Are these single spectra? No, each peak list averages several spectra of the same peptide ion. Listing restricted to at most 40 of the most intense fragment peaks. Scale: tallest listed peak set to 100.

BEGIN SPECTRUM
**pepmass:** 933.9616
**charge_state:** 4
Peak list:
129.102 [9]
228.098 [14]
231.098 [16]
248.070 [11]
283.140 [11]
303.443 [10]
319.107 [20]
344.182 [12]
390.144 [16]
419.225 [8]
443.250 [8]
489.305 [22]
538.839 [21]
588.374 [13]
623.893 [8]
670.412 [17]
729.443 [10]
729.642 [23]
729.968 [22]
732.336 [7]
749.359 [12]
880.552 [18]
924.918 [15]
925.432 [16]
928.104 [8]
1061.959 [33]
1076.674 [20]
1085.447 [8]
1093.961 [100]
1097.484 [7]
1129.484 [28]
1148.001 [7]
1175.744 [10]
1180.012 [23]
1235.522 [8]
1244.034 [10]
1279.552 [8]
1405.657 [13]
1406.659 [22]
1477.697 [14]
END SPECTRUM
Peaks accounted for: y19(2+) at 1093.961 | y19(3+) at 729.642 | y20(2+) at 1129.484 | y21(2+) at 1180.012 | y22(2+) at 1244.034 | y23(2+) at 1279.552 | b2 at 231.098 | b3 at 344.182 | b4 at 443.250 | b6 at 670.412 | b8 at 880.552 | b9(2+) at 489.305 | b10 at 1076.674 | b10(2+) at 538.839 | b11 at 1175.744 | b11(2+) at 588.374 | b12(2+) at 623.893 | y19-CH4SO(2+) at 1061.959 | y19-NH3(2+) at 1085.447 | y20-CH4SO(2+) at 1097.484 | y21-CH4SO(2+) at 1148.001 | y22-NH3(2+) at 1235.522 | b14-H2O(2+) at 729.443 | y19(3+) iso1 at 729.968
Peptide matches:
* TELVKVPLPVVAQTAPEQQEENNADNRDNGGM[+15.9949]PR: 90%
Matched intensity: 69% | From protein: Ribonuclease E (rne, P21513) | Residues: 763-796

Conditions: Species sampled: Escherichia coli. Fragmentation = HCD.